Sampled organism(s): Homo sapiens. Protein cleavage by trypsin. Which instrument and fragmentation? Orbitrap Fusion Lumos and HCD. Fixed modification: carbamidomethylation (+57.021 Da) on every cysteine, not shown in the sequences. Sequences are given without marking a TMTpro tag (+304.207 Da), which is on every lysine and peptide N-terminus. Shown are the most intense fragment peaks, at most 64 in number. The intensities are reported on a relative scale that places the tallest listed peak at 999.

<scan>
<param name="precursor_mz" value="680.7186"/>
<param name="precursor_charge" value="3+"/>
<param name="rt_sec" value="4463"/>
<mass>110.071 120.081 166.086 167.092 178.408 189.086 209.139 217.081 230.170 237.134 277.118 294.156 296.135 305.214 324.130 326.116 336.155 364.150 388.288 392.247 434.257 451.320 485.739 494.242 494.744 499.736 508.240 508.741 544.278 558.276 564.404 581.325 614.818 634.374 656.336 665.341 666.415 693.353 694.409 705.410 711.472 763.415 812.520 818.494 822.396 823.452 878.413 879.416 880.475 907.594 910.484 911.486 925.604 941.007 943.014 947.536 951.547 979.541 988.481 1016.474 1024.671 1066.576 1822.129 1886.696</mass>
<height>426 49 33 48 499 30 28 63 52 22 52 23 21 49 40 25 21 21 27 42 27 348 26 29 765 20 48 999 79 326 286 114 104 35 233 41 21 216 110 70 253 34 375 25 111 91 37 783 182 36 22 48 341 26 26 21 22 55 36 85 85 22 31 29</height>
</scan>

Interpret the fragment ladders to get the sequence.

The precursor's neutral mass is 2039.134 Da, given m/z 680.7186 and charge 3+.

We read the y series from the C-terminus, starting from water plus a proton (19.018):
y1 451.320: +432.302 = K(+304.21)
y2 564.404: +113.084 = L/I
y3 711.472: +147.068 = F
y4 812.520: +101.048 = T
y5 925.604: +113.084 = L/I
y6 1024.671: +99.067 = V
From the final y ion to the whole peptide (MH+): 1015.47 = a gap, left open

b fragments, read from the N-terminus, starting with one proton (1.007):
b1 392.247: +391.240 = S with the terminal +304.21
b3 693.353: +301.106 = tentatively D + W, order unknown
b4 822.396: +129.043 = E
b5 879.416: +57.020 = G
b6 1016.474: +137.058 = H

Reading, N- to C-terminus: S(301.106 Da)EGHVLTFLK (unresolved stretches are given as masses). Mass does not tell L from I, so L stands for either.

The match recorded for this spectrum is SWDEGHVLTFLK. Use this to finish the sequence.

- WD: calculated 301.106, observed 301.106
Its calculated mass is 2039.134 Da, and the precursor gives 2039.134.

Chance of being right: 0.99
Interpreted peaks:
508.741 → b6++
879.416 → b5
110.071 → H immonium
812.520 → y4
451.320 → y1
925.604 → y5
558.276 → b7++
564.404 → y2
711.472 → y3
656.336 → b9-H2O++
693.353 → b3
822.396 → b4
614.818 → b8++
1024.671 → y6
1016.474 → b6
305.214 → cleaved tag
120.081 → F immonium
392.247 → b1
665.341 → b9++
324.130 → int EGH
907.594 → y5-H2O
988.481 → a6
209.139 → int HV-CO
294.156 → int GHV
237.134 → int HV
499.736 → b6-H2O++